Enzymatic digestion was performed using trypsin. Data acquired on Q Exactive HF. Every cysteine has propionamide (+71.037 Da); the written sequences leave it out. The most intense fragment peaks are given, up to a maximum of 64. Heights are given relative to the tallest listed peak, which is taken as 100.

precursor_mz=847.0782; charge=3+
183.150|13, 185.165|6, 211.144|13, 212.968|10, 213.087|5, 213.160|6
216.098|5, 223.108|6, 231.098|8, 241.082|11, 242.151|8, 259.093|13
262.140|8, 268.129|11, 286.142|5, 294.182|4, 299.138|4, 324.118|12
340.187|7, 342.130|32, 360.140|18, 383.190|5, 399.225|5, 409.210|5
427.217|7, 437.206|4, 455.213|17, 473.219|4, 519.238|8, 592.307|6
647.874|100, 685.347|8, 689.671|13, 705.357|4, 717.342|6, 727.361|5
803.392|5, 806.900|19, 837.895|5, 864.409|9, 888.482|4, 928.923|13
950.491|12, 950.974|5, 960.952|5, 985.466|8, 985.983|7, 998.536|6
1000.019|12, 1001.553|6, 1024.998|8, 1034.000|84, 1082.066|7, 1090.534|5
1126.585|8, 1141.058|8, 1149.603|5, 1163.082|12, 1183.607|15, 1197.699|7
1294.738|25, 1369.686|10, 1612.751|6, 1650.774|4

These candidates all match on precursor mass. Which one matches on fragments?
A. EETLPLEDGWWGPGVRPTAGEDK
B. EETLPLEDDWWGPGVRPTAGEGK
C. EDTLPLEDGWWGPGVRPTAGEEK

A, EETLPLEDGWWGPGVRPTAGEDK.

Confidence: almost certain
Peaks accounted for: 262.14 y2 | 519.24 y5 | 717.34 y7 | 1126.59 y11 | 1183.61 y12 | 592.31 y12 2+ | 1369.69 y13 | 685.35 y13 2+ | 806.90 y15 2+ | 864.41 y16 2+ | 928.92 y17 2+ | 985.47 y18 2+ | 1034.00 y19 2+ | 1090.53 y20 2+ | 727.36 y20 3+ | 1141.06 y21 2+ | 259.09 b2 | 360.14 b3 | 473.22 b4 | 1025.00 y19-H2O 2+ | 241.08 b2-H2O | 342.13 b3-H2O | 455.21 b4-H2O | 231.10 a2 | 183.15 int. LP-CO | 211.14 int. LP | 340.19 int. PLE